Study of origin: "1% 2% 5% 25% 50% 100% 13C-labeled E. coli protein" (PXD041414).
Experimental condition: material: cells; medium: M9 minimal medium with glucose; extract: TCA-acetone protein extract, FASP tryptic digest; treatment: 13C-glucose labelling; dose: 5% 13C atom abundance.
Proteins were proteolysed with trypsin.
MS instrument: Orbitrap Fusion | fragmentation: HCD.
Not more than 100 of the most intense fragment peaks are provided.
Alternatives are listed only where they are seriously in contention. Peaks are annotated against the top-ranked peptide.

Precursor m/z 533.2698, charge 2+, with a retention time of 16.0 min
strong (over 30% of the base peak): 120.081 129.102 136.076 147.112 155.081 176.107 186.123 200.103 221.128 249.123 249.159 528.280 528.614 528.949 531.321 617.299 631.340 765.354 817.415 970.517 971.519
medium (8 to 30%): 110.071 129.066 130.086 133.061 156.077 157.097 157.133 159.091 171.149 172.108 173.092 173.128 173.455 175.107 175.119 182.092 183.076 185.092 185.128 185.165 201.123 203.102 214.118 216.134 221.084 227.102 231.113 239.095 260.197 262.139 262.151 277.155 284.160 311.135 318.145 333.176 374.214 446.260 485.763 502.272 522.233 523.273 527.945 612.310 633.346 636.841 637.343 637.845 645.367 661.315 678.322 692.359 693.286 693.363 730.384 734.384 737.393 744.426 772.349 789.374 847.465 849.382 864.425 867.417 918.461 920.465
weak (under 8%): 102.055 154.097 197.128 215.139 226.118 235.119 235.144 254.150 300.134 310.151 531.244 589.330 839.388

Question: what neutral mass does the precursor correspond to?
1064.525 Da, from (m/z − 1.00728) × 2.

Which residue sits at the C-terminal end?
R, that is, arginine.

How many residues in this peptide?
The peptide is 9 residues long.

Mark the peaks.
y1 175.119
y3 374.214
y4 502.272
y5 617.299
y6 730.384
y7 817.415
y8 918.461
b2 249.123
b2-H2O 231.113
b3-H2O 318.145
a2 221.128
F immonium 120.081

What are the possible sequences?
FTSLDQAQR 99%
Probably co-isolated: QAQSSKPEIGQLADK, 3+, precursor 533.95. Ions: y1 147.112, b2 200.103, y2 262.139, y3 333.176, y4 446.260, y6 631.340, y7 744.426, y9 970.517